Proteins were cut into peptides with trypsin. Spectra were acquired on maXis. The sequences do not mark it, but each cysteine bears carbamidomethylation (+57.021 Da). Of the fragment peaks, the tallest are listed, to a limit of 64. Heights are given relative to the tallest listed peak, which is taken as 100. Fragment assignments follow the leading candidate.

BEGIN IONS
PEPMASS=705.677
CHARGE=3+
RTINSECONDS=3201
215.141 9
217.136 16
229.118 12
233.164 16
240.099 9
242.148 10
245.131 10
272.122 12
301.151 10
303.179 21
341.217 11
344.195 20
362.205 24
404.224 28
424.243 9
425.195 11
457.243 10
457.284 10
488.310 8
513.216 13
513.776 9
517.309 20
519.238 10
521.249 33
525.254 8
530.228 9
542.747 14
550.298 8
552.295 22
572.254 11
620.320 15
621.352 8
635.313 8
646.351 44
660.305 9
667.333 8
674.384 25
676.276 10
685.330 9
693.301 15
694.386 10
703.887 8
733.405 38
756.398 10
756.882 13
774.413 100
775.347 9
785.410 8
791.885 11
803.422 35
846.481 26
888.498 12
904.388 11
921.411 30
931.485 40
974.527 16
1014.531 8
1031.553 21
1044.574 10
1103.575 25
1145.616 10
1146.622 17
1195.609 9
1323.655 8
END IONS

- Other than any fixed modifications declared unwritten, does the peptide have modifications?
  No.

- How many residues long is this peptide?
  19 residues.

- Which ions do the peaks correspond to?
  303.179 (y2), 404.224 (y3), 517.309 (y4), 646.351 (y5), 774.413 (y6), 974.527 (y8), 1031.553 (y9), 1323.655 (y11), 245.131 (b2), 693.301 (b7), 921.411 (b9), 756.398 (y6-H2O), 1014.531 (y9-NH3), 513.216 (b6-NH3), 676.276 (b7-NH3), 775.347 (b8-NH3), 904.388 (b9-NH3), 217.136 (a2)

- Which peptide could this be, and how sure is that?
    MIGGGNYVEYGSLQELTQR: 99%

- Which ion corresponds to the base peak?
  m/z 774.413: y6, the last 6 residues (QELTQR), charge 1+.